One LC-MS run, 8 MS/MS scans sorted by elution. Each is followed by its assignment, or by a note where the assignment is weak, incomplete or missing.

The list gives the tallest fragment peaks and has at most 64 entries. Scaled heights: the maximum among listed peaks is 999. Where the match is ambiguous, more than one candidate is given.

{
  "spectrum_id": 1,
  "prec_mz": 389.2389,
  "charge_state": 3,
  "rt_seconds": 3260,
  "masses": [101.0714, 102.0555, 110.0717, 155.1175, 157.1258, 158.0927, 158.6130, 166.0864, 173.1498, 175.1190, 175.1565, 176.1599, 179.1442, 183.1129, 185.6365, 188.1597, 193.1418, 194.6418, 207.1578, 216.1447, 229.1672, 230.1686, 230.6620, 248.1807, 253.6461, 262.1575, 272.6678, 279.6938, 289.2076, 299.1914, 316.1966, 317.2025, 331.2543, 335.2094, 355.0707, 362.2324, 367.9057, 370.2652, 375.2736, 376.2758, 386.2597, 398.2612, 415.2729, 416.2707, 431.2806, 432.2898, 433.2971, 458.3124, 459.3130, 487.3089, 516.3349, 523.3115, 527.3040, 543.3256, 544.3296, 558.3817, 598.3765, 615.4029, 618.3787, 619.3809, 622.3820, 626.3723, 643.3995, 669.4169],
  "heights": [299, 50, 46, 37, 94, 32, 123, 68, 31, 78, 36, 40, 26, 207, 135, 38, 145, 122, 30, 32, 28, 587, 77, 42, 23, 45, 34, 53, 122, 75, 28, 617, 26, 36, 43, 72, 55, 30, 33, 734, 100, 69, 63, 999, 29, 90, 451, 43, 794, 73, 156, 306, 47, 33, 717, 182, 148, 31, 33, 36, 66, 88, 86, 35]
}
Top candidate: unassigned

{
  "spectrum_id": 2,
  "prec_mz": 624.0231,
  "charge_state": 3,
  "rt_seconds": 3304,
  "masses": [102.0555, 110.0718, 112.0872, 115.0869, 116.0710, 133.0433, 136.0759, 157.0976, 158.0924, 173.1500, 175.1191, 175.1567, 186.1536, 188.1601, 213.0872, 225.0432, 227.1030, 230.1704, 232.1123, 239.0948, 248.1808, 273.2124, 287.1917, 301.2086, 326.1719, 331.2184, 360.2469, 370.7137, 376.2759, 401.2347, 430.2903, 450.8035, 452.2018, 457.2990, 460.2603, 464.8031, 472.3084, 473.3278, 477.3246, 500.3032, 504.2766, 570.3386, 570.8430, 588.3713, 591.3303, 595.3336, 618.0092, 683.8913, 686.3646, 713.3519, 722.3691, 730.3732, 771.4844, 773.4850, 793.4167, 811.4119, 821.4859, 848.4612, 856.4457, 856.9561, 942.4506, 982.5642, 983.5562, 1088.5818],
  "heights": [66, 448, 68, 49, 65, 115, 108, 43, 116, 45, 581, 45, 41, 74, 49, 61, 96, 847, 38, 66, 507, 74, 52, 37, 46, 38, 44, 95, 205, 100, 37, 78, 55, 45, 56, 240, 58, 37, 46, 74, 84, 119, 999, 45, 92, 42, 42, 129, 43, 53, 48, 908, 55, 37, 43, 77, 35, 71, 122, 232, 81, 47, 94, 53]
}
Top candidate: (tmt)-GNVAK(tmt)PDPEVTER (confidence 90%)
Mods: a TMT 6/10/11-plex tag on the N-terminus and a TMT 6/10/11-plex tag on K5
Stretches of unproven order: A4-K5, P6-D7, P8-E9, V10-E12
Marked peaks: 175.12 y1, 504.28 y4, 730.37 y6, 942.45 y8, 287.19 b1, 401.23 b2, 500.30 b3, 464.80 b5++, 570.84 b7++, 683.89 b9++, 158.09 y1-NH3, 713.35 y6-NH3, 472.31 a3, 213.09 int PD, 227.10 int PE, 326.17 int PEV, 102.06 Imm-E, 112.09 Imm-R-NH3, 230.17 whole tag

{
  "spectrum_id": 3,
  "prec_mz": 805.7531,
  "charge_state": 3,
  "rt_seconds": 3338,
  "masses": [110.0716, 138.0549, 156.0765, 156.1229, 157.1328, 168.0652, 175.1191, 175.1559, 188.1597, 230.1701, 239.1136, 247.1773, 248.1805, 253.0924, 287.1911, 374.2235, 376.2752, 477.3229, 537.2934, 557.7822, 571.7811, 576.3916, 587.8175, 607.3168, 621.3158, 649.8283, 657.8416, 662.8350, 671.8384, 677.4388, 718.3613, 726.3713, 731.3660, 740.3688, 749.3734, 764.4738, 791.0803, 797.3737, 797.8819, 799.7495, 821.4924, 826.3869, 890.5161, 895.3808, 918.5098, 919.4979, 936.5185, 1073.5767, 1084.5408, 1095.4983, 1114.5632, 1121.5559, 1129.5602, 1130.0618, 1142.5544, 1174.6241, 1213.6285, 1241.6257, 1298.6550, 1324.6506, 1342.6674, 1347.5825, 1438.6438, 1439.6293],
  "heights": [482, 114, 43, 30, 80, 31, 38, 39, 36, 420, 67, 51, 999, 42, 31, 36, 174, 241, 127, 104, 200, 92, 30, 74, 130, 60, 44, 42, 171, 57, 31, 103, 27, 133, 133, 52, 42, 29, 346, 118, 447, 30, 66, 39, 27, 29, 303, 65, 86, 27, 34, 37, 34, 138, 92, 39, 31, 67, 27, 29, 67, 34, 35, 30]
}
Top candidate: SK(tmt)GSYSC(cam)EVTHEGSTVTK(tmt) (confidence 80%)
Marked peaks: 376.28 y1, 477.32 y2, 576.39 y3, 677.44 y4, 764.47 y5, 821.49 y6, 826.39 b13++, 374.22 y5-NH3++, 799.75 p-H2O+++, 110.07 Imm-H, 230.17 whole tag

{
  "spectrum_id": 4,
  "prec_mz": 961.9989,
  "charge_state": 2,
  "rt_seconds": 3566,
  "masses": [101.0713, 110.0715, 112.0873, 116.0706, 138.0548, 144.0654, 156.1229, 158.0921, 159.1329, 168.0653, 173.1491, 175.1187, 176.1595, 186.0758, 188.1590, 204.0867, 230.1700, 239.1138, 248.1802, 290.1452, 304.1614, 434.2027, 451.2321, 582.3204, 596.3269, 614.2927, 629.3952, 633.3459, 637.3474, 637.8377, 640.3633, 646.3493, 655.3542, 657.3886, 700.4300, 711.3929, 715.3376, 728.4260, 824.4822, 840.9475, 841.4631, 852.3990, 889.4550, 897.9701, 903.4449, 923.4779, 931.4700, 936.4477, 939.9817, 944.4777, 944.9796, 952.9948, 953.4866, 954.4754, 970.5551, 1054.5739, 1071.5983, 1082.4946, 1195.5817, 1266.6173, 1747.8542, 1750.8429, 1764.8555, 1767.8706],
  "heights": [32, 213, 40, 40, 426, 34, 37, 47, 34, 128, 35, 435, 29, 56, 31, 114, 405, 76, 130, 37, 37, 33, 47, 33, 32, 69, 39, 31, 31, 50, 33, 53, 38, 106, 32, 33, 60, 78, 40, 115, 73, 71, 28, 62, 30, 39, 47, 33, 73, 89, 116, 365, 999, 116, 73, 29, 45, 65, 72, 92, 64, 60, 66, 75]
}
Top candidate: QNGK(tmt)ALETHTYFER (confidence 99%)
Mods: a TMT 6/10/11-plex tag on K4
Stretches of unproven order: G3-K4
Marked peaks: 175.12 y1, 304.16 y2, 451.23 y3, 614.29 y4, 715.34 y5, 852.40 y6, 1082.49 y8, 1195.58 y9, 1266.62 y10, 840.95 y12++, 897.97 y13++, 657.39 b4, 728.43 b5, 970.56 b7, 1071.60 b8, 655.35 b10++, 158.09 y1-NH3, 434.20 y3-NH3, 889.46 y13-NH3++, 640.36 b4-NH3, 711.39 b5-NH3, 824.48 b6-NH3, 1054.57 b8-NH3, 646.35 b10-H2O++, 101.07 a1, 629.40 a4, 700.43 a5, 952.99 p-H2O++, 953.49 p-NH3++, 239.11 int TH, 110.07 Imm-H, 112.09 Imm-R-NH3, 230.17 whole tag

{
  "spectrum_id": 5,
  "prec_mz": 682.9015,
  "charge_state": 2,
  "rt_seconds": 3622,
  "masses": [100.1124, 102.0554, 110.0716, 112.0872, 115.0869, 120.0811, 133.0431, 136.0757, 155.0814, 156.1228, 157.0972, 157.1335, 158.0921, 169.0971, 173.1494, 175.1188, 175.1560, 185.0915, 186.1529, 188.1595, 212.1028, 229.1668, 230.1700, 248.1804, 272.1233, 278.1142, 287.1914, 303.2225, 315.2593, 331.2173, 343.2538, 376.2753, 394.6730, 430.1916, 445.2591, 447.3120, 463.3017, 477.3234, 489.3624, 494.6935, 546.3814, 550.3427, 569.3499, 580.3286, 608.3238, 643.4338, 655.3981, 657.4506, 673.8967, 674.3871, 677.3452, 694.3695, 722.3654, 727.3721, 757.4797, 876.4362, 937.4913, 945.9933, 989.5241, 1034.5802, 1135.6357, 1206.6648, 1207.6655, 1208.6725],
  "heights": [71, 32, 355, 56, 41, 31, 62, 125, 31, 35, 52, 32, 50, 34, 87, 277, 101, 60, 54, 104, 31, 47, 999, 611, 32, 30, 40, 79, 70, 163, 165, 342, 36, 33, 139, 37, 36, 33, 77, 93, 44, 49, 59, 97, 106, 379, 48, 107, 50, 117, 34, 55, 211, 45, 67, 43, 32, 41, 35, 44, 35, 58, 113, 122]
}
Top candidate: (tmt)-ASGQVM(ox)GLK(tmt) (confidence 35%)
Marked peaks: 376.28 y1, 489.36 y2, 546.38 y3, 445.26 b3, 876.44 b7, 989.52 b8, 673.90 p-H2O++, 674.39 p-NH3++, 230.17 whole tag

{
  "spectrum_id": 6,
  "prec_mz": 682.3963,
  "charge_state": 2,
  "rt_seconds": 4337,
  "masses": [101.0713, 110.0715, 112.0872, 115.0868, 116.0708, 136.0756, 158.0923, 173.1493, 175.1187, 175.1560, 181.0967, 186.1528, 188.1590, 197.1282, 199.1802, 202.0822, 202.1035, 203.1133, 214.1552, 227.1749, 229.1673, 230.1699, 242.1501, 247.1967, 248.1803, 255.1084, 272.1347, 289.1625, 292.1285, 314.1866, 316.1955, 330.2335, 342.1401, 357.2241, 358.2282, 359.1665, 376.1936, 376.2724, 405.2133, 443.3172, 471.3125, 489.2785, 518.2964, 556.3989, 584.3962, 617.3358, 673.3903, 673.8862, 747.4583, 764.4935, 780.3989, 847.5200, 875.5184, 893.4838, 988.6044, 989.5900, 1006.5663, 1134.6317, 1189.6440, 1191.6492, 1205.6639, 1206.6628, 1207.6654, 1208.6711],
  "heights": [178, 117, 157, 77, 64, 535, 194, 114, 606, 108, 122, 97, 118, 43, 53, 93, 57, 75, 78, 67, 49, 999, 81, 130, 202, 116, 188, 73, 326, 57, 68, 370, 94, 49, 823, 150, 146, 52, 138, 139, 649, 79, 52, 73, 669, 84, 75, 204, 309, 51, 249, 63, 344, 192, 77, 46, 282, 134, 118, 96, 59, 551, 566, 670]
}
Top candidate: unknown

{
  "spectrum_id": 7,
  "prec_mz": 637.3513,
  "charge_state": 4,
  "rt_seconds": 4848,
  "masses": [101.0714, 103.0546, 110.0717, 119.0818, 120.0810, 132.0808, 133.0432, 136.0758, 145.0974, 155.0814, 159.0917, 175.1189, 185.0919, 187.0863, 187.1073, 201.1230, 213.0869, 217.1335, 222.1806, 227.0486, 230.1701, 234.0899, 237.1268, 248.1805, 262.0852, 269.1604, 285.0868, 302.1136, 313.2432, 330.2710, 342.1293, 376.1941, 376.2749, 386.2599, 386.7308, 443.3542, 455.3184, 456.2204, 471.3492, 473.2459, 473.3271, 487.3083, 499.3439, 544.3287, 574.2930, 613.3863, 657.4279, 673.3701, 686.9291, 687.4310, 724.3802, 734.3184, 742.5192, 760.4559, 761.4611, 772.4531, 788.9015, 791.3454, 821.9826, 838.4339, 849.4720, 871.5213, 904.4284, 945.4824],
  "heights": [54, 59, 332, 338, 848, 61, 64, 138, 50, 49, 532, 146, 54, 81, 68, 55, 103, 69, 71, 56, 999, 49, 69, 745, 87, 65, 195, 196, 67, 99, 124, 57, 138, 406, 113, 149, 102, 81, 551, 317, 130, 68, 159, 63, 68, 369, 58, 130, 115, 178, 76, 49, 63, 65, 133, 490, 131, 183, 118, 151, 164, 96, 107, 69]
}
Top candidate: K(tmt)IWDVVEK(tmt)ADIGC(cam)TPGSGR (confidence 98%)
Mods: a TMT 6/10/11-plex tag on K1, a TMT 6/10/11-plex tag on K8 and carbamidomethylation on C13
Stretches of unproven order: K1-I2, K8-D10, G16-G18
Marked peaks: 175.12 y1, 376.19 y4, 473.25 y5, 237.13 y5++, 574.29 y6, 734.32 y7, 791.35 y8, 904.43 y9, 724.38 y12++, 788.90 y13++, 838.43 y14++, 945.48 y16++, 471.35 b2, 657.43 b3, 772.45 b4, 386.73 b4++, 871.52 b5, 821.98 b10++, 456.22 y5-NH3, 330.27 a1, 443.35 a2, 544.33 int K(tmt)AD, 673.37 int EK(tmt)AD, 133.04 Imm-C(cam), 159.09 Imm-W, 230.17 whole tag

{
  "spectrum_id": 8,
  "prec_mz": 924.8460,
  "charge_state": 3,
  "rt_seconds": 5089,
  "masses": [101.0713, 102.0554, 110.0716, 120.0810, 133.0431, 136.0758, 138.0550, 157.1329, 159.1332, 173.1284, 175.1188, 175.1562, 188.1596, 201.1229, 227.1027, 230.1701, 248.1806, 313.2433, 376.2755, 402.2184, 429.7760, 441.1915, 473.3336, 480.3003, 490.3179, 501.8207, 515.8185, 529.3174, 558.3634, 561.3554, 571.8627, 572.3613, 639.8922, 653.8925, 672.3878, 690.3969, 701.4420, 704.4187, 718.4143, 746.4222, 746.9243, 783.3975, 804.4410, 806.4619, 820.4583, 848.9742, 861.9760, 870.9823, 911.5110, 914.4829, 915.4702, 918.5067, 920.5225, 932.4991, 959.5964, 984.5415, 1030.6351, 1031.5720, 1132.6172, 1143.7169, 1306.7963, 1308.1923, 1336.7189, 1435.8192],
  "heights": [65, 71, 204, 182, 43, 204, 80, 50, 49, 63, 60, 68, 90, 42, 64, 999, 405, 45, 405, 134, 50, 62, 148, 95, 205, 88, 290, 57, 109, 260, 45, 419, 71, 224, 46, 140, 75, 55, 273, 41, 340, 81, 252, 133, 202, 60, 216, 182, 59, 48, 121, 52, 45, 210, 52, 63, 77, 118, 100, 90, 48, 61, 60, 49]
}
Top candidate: (tmt)-GDK(tmt)VTALYEGFTVQNEANK(tmt) picked at isotope +1 (confidence 99%)
Mods: a TMT 6/10/11-plex tag on the N-terminus, a TMT 6/10/11-plex tag on K3 and a TMT 6/10/11-plex tag on K19
Stretches of unproven order: G1-D2, K3-V4
Marked peaks: 376.28 y1, 490.32 y2, 561.36 y3, 690.40 y4, 804.44 y5, 932.50 y6, 1031.57 y7, 1132.62 y8, 402.22 b2, 429.78 b4++, 959.60 b5, 480.30 b5++, 1030.64 b6, 515.82 b6++, 1143.72 b7, 572.36 b7++, 653.89 b8++, 1435.82 b9, 718.41 b9++, 746.92 b10++, 820.46 b11++, 870.98 b12++, 920.52 b13++, 984.54 b14++, 672.39 y4-H2O, 914.48 y6-H2O, 915.47 y6-NH3, 861.98 b12-H2O++, 911.51 b13-H2O++, 918.51 p-H2O+++, 173.13 int VT-CO, 201.12 int VT, 101.07 Imm-Q, 102.06 Imm-E, 120.08 Imm-F, 136.08 Imm-Y, 230.17 whole tag

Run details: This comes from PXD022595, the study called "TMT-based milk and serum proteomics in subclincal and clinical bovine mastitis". Sample origin: Bos taurus. The sample: material: serum. Protease used: trypsin. MS used: Q Exactive.